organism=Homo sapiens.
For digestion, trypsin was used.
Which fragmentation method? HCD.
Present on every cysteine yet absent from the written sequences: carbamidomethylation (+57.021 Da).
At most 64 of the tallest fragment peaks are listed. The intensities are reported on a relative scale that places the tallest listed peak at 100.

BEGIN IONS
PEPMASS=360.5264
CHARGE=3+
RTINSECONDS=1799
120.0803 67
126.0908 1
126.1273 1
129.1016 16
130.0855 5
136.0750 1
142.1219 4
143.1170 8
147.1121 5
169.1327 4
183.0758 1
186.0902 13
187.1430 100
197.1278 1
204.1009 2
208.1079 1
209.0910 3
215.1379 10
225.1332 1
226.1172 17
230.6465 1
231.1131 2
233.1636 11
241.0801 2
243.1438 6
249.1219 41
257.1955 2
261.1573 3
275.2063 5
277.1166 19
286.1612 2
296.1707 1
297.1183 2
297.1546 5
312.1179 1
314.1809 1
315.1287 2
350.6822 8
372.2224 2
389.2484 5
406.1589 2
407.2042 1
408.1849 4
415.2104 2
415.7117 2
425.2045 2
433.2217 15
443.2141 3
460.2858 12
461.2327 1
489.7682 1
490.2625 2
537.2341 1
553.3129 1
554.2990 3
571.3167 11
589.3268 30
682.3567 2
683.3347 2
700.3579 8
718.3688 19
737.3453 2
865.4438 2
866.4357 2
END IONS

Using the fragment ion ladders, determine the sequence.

Precursor neutral mass is 1078.557 Da (m/z 360.5264, charge state 3+).

y series, read from the C-terminus, beginning at water plus a proton (19.018):
y1 147.1121: +128.0943 = K
y2 275.2063: +128.0942 = K
y3 389.2484: +114.0421 = N
y4 460.2858: +71.0374 = A
y5 589.3268: +129.0410 = E
y6 718.3688: +129.0420 = E
y7 865.4438: +147.0750 = F
Interval from the last y ion to the full peptide (MH+): 214.12 = a gap, perhaps L/I + T

Combined: [214.12]FEEANKK. These steps give only the mass of each gap.

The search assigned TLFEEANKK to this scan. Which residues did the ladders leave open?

Gap 214.12 -> TL (214.132)
Total: 1078.566 Da calculated, 1078.557 Da from the precursor.

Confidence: secure, 99%
Peak identities: 187.1430 = a_2, 120.0803 = immonium F, 249.1219 = int(FE-CO), 589.3268 = y_5, 718.3688 = y_6, 277.1166 = int(FE), 129.1016 = y_1-H2O, 433.2217 = y_7²⁺, 460.2858 = y_4, 233.1636 = int(LF-CO), 571.3167 = y_5-H2O, 215.1379 = b_2, 350.6822 = y_6-H2O²⁺, 700.3579 = y_6-H2O, 243.1438 = int(NK), 389.2484 = y_3, 275.2063 = y_2, 130.0855 = y_1-NH3, 147.1121 = y_1, 261.1573 = int(LF), 372.2224 = y_3-NH3, 297.1183 = int(EAN-H2O), 406.1589 = int(FEE), 315.1287 = int(EAN), 865.4438 = y_7, 286.1612 = y_5-H2O²⁺, 257.1955 = y_2-H2O, 230.6465 = y_4²⁺, 489.7682 = y_8²⁺, 314.1809 = int(ANK), 197.1278 = b_2-H2O